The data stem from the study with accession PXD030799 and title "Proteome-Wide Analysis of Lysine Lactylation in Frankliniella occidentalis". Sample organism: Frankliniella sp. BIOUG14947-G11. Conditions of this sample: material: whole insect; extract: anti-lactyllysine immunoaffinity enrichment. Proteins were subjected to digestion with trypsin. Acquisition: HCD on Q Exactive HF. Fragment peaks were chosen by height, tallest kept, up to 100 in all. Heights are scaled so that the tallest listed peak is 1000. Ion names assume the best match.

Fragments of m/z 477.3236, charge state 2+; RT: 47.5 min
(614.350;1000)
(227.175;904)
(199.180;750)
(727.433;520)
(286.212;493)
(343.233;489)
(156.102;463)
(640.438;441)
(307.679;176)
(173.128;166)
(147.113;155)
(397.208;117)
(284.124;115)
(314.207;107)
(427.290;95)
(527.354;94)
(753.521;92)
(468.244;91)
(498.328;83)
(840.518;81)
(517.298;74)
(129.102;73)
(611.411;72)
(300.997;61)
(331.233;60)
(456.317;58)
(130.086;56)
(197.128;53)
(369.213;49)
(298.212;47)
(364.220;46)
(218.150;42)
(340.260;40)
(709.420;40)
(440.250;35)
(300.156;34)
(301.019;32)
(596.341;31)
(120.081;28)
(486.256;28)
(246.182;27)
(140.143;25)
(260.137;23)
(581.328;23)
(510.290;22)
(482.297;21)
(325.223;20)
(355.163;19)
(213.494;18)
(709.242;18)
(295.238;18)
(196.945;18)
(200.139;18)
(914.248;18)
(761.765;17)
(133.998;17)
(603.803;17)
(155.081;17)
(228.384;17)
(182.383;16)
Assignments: 147.11: y1, 246.18: y2, 343.23: y3, 456.32: y4, 527.35: y5, 640.44: y6, 753.52: y7, 314.21: b2, 427.29: b3, 498.33: b4, 611.41: b5, 129.10: y1-18, 130.09: y1-17, 325.22: y3-18, 173.13: a1, 286.21: a2, 298.21: int LLA
Peptide call: K(lac)LLAIPVK
Estimated probability: 0.90
PTMs: lactylation on K1
Elemental formula: C46H84N10O11
Precursor mass error: +0.6 ppm
Backbone bonds with an ion: 7 of 7
From protein: Insulin-degrading enzyme (LOC113210134, A0A6J1SSA9)
Neutral mass: 952.633 Da
Order not fixed by the main ion series: none